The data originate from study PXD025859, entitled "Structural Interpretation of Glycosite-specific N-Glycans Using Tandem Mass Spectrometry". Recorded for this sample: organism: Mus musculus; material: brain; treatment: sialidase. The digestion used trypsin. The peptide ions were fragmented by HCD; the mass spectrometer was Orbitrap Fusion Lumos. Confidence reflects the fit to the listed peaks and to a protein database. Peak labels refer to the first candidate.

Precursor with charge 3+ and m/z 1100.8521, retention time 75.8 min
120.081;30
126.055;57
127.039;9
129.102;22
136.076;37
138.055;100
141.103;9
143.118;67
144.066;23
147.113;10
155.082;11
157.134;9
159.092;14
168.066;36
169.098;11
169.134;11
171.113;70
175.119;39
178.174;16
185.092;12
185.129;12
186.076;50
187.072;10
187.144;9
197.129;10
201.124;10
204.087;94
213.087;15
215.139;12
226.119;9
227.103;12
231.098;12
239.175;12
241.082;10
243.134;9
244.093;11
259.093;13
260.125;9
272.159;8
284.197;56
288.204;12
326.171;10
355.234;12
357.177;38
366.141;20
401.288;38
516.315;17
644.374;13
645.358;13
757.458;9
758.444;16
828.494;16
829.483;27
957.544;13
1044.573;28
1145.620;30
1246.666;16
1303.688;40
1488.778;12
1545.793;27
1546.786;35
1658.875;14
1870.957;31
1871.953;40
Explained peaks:
- 175.119: y1 +R
- 288.204: y2 +I
- 401.288: y3 +I
- 516.315: y4 +D
- 644.374: y5 +Q
- 757.458: y6 +I
- 828.494: y7 +A
- 957.544: y8 +E
- 1044.573: y9 +S
- 1145.620: y10 +T
- 1246.666: y11 +T
- 1303.688: y12 +G
- 1488.778: y14 +GQ
- 1545.793: y15 +G
- 1658.875: y16 +I
- 1870.957: y18 +PD
- 171.113: b2 +AV
- 284.197: b3 +L
- 355.234: b4 +A
- 143.118: a2
- 260.125: internal GTT
- 272.159: internal LAS
- 326.171: internal PDI
- 357.177: internal IQD
- 1546.786: y15 13C
- 1871.953: y18 13C
Candidate peptides:
#1 AVLASM[+15.9949]DNENMHTPDIGGQGTTSEAIQDIIR (prob. 0.45)
#2 AVLASMDNENM[+15.9949]HTPDIGGQGTTSEAIQDIIR (prob. 0.40)
Organism: Bos taurus